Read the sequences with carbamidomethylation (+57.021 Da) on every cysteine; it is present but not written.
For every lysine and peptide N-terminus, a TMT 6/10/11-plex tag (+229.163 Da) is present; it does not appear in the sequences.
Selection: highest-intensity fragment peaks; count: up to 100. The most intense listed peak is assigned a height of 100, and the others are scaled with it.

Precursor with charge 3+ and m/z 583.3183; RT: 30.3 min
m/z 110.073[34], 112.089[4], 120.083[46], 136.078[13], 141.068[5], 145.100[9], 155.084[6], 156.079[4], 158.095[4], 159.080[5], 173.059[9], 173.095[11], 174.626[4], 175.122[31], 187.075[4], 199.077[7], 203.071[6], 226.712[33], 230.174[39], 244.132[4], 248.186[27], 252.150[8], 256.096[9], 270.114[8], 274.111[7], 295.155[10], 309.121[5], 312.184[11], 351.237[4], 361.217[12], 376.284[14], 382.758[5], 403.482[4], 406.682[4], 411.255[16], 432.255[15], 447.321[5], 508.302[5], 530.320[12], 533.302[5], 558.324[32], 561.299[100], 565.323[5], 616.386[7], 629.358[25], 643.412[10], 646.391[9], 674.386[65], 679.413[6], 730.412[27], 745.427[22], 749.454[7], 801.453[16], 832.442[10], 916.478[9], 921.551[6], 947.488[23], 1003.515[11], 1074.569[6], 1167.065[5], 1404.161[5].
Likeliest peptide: MAEIASDATAFVHR (prob. 0.99)
PTMs: only the fixed ones; Chemical formula: C73[13C]4H123N20[15N]O23S; Monoisotopic mass: 1746.8926 Da; Intensity explained: 73%; Observed mass: 1746.933 Da
Peak annotations: 110.07 Imm-H, 112.09 Imm-R-NH3, 120.08 Imm-F, 141.07 AS-H2O internal, 145.10 AT-CO internal, 155.08 AT-H2O internal, 158.10 y1-NH3, 159.08 AS internal, 173.10 AT internal, 175.12 y1, 187.08 DA internal, 203.07 SD internal, 230.17 cleaved tag, 244.13 ATA internal, 256.10 ASD-H2O internal, 274.11 ASD internal, 295.16 y2-NH3, 312.18 y2, 361.22 b1, 411.26 y3, 432.26 b2, 533.30 a3, 558.32 y4, 561.30 b3, 629.36 y5, 646.39 a4, 674.39 b4, 730.41 y6, 745.43 b5, 801.45 y7, 916.48 y8, 947.49 b7, 1003.52 y9

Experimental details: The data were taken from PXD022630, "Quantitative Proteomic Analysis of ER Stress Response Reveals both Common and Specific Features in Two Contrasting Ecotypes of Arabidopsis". Source organism: Arabidopsis thaliana. Recorded for this sample: material: whole seedlings. The digest was prepared with trypsin. Acquisition details: instrument Q Exactive, fragmentation HCD.